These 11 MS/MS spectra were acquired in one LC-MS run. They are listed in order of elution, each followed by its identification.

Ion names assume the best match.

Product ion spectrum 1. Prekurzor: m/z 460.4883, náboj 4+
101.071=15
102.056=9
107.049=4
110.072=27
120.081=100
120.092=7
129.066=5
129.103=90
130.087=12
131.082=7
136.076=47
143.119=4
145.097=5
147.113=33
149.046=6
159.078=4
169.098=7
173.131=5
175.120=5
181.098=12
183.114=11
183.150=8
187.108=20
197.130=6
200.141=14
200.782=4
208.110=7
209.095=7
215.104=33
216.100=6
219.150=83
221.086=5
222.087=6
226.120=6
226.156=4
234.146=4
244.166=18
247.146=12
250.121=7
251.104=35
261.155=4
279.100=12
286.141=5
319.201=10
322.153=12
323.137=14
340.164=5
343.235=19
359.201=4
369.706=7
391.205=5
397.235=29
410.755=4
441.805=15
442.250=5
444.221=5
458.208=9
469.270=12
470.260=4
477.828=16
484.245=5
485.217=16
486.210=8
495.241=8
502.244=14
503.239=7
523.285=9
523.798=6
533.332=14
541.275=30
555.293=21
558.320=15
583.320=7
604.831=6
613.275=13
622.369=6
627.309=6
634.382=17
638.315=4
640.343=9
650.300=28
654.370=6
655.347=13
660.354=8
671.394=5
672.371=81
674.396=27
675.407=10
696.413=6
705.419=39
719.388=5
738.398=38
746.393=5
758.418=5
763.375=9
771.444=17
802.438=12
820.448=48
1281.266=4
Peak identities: {"y1-H2O": 129.10, "Imm-Y": 136.08, "y6": 738.40, "y1": 147.11, "Imm-H": 110.07, "y10²⁺": 555.29, "y2": 244.17, "b4-H2O": 485.22, "a1": 101.07, "b3-NH3": 323.14, "b5-H2O": 613.28, "y1-NH3": 130.09, "y8²⁺": 469.27, "b3-H2O": 322.15, "b4-NH3": 486.21, "y12-NH3²⁺": 660.35, "internal PLHM(ox)": 495.24, "b2-NH3": 209.10, "y6²⁺": 369.71, "b2-H2O": 208.11, "y11²⁺": 604.83, "b2": 226.12, "b3": 340.16, "y3": 391.21, "y2-H2O": 226.16}
Possible peptides: {"QPNYQVGDAKPLHM(ox)PK": 0.99}
Molecular formula: C81H127N23O24S | Explained intensity: 30% | Protein: Large ribosomal subunit protein bL28m (MRPL24, P36525)
Further peaks fit a co-eluting peptide: VDATTITAK/2 at m/z 460.26, with b2 215.10, b3 286.14, y3 319.20, y5 533.33, y6 634.38, y7 705.42, y8 820.45

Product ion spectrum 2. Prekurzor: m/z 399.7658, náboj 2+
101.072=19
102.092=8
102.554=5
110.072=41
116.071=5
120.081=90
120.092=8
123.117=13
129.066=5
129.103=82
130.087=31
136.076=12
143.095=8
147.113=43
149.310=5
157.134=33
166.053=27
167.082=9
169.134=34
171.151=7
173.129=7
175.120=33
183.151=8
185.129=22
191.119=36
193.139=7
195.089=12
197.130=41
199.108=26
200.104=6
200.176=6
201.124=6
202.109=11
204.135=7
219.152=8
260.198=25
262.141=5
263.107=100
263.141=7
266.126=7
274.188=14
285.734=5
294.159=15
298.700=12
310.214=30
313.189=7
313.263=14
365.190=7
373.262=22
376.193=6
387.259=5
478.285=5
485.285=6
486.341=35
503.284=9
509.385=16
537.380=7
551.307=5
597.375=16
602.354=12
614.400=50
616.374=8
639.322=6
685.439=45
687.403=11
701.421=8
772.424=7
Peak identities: {"y5": 614.40, "y6": 685.44, "y4": 486.34, "y1": 175.12, "a2": 157.13, "b2": 185.13, "Imm-Q": 101.07, "y5-NH3": 597.38, "y2": 274.19, "b3": 313.19}
Possible peptides: {"LAQLVVR": 0.99}
Molecular formula: C36H67N11O9 | Explained intensity: 22% | Protein: Arginine biosynthesis bifunctional protein ArgJ, mitochondrial (ARG7, Q04728)

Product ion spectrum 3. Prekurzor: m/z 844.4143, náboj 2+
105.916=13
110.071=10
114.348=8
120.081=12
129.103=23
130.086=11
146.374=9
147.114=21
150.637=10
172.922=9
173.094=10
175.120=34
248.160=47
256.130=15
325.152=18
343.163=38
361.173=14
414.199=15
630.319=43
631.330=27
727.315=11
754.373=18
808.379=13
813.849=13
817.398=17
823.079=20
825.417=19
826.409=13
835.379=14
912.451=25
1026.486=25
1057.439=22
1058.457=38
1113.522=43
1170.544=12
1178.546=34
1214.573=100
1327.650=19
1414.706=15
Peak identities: {"y11": 1214.57, "y10": 1113.52, "b4-H2O": 343.16, "y1": 175.12, "y9": 1026.49, "y8": 912.45, "y7": 825.42, "y12": 1327.65, "y6": 754.37, "b3-H2O": 256.13, "y13": 1414.71, "b4": 361.17, "y7-NH3": 808.38, "Imm-F": 120.08, "b2": 173.09}
Possible peptides: {"ATTSITSNSATTTFER": 0.99}
Molecular formula: C69H114N20O29 | Explained intensity: 47% | Protein: Mitochondrial COX1 translation regulator PET309 (PET309, P32522)

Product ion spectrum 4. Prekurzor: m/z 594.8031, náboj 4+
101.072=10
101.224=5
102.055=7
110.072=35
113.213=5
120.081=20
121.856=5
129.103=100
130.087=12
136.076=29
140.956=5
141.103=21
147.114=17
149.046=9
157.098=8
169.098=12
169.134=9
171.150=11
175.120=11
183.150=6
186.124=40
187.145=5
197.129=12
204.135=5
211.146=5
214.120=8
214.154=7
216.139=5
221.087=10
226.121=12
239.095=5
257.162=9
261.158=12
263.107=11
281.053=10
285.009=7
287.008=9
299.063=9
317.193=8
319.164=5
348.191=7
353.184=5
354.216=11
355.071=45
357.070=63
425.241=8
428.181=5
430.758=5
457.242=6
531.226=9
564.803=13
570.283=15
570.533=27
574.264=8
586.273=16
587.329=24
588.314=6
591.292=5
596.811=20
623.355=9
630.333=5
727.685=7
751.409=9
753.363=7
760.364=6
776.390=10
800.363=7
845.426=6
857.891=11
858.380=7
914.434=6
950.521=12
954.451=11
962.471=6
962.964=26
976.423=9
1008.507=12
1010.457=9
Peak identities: {"y1-H2O": 129.10, "Imm-H": 110.07, "Imm-Y": 136.08, "Imm-F": 120.08, "y1": 147.11, "b2": 197.13, "y2": 261.16, "y1-NH3": 130.09, "Imm-Q": 101.07, "y8": 1010.46, "a2": 169.13, "y9²⁺": 574.26, "y13²⁺": 800.36, "y6": 753.36, "Imm-E": 102.06, "y3": 348.19, "y16²⁺": 962.47}
Possible peptides: {"VPAGKPLNSFAFHEQYQNSNK": 0.90}
Molecular formula: C107H158N30O32 | Explained intensity: 31% | Protein: Inorganic pyrophosphatase, mitochondrial (PPA2, P28239)

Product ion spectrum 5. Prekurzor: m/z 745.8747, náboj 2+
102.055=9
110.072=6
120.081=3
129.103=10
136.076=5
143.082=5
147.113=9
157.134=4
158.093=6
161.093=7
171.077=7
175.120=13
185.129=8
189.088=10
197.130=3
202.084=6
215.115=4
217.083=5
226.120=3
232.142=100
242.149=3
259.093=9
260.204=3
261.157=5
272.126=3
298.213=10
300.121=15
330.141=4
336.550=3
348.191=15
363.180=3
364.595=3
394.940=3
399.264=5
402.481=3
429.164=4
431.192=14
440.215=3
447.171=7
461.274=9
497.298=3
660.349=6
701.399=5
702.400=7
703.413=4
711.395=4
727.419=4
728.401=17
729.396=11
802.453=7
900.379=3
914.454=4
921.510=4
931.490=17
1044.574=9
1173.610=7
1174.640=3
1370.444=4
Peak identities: {"y8": 931.49, "b3-H2O": 300.12, "y3": 348.19, "b2": 189.09, "y1-H2O": 129.10, "Imm-E": 102.06, "y9": 1044.57, "y1": 147.11, "y4": 461.27, "b4": 447.17, "y10": 1173.61, "b2-H2O": 171.08, "a2": 161.09, "y7": 802.45, "y2": 261.16, "b4-H2O": 429.16, "y8-NH3": 914.45}
Possible peptides: {"TSEEIENNLLSNK": 0.99}
Molecular formula: C61H103N17O26 | Explained intensity: 32% | Protein: Protein SOV1, mitochondrial (SOV1, Q04748)

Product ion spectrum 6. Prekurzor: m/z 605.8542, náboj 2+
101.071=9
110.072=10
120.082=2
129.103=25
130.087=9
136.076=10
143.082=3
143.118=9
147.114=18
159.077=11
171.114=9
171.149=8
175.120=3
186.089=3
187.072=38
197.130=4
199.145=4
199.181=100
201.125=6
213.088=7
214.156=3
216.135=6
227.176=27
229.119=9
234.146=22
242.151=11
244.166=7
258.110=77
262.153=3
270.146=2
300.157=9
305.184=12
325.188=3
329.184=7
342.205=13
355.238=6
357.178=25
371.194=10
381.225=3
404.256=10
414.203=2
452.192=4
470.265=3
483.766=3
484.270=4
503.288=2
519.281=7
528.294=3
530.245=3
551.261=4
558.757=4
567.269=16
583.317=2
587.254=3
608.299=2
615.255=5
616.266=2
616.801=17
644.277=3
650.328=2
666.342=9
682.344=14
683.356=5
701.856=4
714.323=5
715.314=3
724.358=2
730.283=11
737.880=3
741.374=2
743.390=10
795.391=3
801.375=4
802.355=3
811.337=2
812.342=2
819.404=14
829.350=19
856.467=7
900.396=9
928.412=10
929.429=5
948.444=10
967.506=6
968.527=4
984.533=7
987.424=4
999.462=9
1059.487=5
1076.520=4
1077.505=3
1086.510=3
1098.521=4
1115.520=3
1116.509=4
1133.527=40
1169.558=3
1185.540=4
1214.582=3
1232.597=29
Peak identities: {"a2": 199.18, "b2": 227.18, "y1-H2O": 129.10, "y1": 147.11, "Imm-H": 110.07, "y6": 743.39, "Imm-Q": 101.07, "y1-NH3": 130.09, "y2": 244.17, "y8": 984.53, "y7": 856.47, "internal QLS": 329.18, "y8-NH3": 967.51, "b3": 355.24, "b8²⁺": 484.27, "y8-H2O²⁺": 483.77, "y4": 528.29, "y3": 381.23, "Imm-F": 120.08}
Possible peptides: {"LIQLSQFHPK": 0.99}
Molecular formula: C57H91N15O14 | Explained intensity: 28% | Protein: Peroxisomal protein 2 (PXP2, P47148)

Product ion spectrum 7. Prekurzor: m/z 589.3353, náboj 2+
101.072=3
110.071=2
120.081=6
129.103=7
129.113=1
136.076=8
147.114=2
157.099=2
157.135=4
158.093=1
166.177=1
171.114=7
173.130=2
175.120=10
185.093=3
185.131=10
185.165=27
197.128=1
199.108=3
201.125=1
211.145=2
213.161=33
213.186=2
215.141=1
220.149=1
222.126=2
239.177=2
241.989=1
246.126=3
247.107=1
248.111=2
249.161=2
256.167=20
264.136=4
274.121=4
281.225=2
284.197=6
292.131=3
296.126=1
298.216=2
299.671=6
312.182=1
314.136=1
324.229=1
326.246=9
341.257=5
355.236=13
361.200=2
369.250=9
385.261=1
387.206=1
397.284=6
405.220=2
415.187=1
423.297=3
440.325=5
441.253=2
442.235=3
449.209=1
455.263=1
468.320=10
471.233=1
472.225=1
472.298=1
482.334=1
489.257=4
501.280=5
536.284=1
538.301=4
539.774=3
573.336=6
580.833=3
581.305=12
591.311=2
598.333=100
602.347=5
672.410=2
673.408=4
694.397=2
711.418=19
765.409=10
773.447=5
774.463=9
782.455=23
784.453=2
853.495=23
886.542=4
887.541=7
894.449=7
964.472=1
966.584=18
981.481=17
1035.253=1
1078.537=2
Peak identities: {"y1": 175.12, "Imm-Y": 136.08, "y5": 573.34, "y7": 773.45, "a2": 264.14, "b2-H2O": 274.12, "y8": 886.54, "a1": 101.07, "precursor-NH3²⁺": 580.83, "b2": 292.13, "y6": 672.41, "b3": 405.22, "b3-H2O": 387.21, "y4": 472.30, "y3": 385.26, "Imm-R": 129.11, "y4-NH3": 455.26, "y1-NH3": 158.09}
Possible peptides: {"QYLTVTSPLR": 0.90}
Molecular formula: C53H88N14O16 | Explained intensity: 10% | Protein: Exoribonuclease II, mitochondrial (DSS1, P39112)
Further peaks fit a co-eluting peptide: LVLAAIPPTQR/2 at m/z 589.87, with b2 213.16, b3 326.25, b4 397.28, b5 468.32, y4 501.28, y5 598.33, y6 711.42, y7 782.46, y8 853.50, y9 966.58

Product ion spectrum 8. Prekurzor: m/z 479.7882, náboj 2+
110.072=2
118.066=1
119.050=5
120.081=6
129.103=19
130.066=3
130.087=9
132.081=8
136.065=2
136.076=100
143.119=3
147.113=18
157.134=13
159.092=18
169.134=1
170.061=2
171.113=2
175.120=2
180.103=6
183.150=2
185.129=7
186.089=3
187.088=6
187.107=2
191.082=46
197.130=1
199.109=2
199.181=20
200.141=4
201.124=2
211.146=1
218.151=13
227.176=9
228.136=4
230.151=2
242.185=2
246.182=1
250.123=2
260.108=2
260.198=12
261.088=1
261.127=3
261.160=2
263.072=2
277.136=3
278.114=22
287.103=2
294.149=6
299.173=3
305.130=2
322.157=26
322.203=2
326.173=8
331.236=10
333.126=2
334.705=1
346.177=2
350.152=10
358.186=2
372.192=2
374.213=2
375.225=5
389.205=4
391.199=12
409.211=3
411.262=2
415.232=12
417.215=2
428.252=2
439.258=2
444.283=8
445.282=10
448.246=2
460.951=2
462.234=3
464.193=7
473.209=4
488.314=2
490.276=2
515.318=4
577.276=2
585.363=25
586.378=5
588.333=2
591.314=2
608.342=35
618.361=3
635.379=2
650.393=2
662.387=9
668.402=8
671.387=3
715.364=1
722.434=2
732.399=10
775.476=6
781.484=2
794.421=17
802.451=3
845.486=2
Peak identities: {"y5": 585.36, "a2": 199.18, "y1-H2O": 129.10, "y1": 147.11, "y2": 260.20, "y6": 732.40, "y1-NH3": 130.09, "b2": 227.18, "y6-CH4SO": 668.40, "y3": 375.23, "y4": 488.31, "b6-CH4SO": 635.38, "y7": 845.49, "y6-NH3²⁺": 358.19, "y7-CH4SO": 781.48, "b3": 374.21}
Possible peptides: {"LLM(ox)PIDLK": 0.99}
Molecular formula: C44H79N9O12S | Explained intensity: 21% | Protein: Presequence protease, mitochondrial (CYM1, P32898)
Further peaks fit a co-eluting peptide: AIIFAPTVK/2 at m/z 480.30, with b2 185.13, y2 246.18, y4 444.28, b4 445.28, y5 515.32, y6 662.39, y7 775.48

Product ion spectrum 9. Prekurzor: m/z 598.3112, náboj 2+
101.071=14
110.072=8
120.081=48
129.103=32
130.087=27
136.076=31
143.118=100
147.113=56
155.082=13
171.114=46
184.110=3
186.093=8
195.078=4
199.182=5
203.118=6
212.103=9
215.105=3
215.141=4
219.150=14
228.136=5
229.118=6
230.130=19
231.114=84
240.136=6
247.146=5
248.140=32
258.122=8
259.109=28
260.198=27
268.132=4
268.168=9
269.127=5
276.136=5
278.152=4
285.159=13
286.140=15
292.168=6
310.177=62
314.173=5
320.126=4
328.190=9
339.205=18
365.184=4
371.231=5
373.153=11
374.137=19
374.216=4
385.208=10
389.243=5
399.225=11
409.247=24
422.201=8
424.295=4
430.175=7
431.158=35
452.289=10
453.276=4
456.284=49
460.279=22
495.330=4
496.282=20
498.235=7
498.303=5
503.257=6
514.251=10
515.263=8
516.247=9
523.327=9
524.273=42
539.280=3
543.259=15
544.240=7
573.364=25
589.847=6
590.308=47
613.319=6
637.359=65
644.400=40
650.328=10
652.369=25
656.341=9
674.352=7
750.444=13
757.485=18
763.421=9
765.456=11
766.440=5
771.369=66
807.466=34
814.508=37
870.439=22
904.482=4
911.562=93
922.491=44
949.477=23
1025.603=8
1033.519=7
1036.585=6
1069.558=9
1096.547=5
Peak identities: {"Imm-F": 120.08, "y9": 949.48, "a2": 219.15, "y6": 650.33, "y5": 503.26, "b2": 247.15, "y10": 1096.55, "y4": 374.22}
Possible peptides: {"VFGELFEAGAR": 0.90}
Molecular formula: C55H82N14O16 | Explained intensity: 6% | Protein: Mitochondrial translation factor 2 (MTF2, P10849)

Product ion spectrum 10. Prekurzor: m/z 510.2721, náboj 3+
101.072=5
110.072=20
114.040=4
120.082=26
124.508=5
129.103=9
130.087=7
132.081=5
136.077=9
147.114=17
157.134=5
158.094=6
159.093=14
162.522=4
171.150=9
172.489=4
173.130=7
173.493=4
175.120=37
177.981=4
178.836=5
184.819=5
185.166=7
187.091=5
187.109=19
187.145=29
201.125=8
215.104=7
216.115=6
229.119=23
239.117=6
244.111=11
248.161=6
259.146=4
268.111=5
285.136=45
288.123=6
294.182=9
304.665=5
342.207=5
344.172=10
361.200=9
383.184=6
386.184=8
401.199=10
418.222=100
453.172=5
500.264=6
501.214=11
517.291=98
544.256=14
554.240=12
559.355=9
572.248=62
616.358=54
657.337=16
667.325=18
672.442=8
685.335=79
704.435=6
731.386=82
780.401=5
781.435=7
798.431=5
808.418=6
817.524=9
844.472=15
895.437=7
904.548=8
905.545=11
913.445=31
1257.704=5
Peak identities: {"y3": 418.22, "y4": 517.29, "y6": 731.39, "b6": 685.34, "b5": 572.25, "y5": 616.36, "b2": 285.14, "y1": 175.12, "b8": 913.45, "Imm-F": 120.08, "internal ID": 229.12, "Imm-H": 110.07, "internal DV-CO": 187.11, "b6-H2O": 667.33, "a6": 657.34, "y7": 844.47, "a5": 544.26, "Imm-W": 159.09, "b5-H2O": 554.24, "b4": 501.21, "internal GW": 244.11, "y3-NH3": 401.20, "y2-NH3": 344.17, "y2": 361.20, "b3": 386.18, "internal ID-CO": 201.13, "internal DV": 215.10, "b8-H2O": 895.44, "y4-NH3": 500.26, "internal GW-CO": 216.12, "internal TDA": 288.12, "y1-NH3": 158.09, "internal IID": 342.21, "b7-H2O": 780.40, "y4²⁺": 259.15}
Possible peptides: {"FHTDAIIDVVGWR": 0.99}
Molecular formula: C71H105N19O19 | Explained intensity: 77% | Protein: 2-oxoglutarate dehydrogenase, mitochondrial (KGD1, P20967)

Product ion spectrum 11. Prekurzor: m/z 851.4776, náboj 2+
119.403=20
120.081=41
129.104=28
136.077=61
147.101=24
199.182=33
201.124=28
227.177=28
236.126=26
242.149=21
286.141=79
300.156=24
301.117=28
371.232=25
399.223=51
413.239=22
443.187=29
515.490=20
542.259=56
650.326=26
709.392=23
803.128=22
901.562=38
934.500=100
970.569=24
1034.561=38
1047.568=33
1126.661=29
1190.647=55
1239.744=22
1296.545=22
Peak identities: {"b3": 286.14, "y11": 1190.65, "b4": 399.22, "y9": 1034.56, "y1-H2O": 129.10, "y5": 650.33, "a4": 371.23, "internal ADL": 300.16, "internal ADLI": 413.24, "y12-CH4SO": 1239.74}
Possible peptides: {"VADLIGVSAIIIQDM(ox)K": 0.90}
Molecular formula: C75H132N18O24S | Explained intensity: 34% | Protein: Arginine--tRNA ligase, mitochondrial (MSR1, P38714)

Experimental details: Species: Saccharomyces cerevisiae. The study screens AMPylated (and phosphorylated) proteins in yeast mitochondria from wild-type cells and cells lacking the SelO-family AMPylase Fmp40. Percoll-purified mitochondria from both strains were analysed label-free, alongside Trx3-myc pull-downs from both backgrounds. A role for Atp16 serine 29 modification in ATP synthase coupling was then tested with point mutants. Conditions of this sample: material: mitochondria; genotype: fmp40 deletion; method: Orbitrap Exploris 480, DDA positive mode. The sample was digested using trypsin. Spectra were acquired by HCD fragmentation.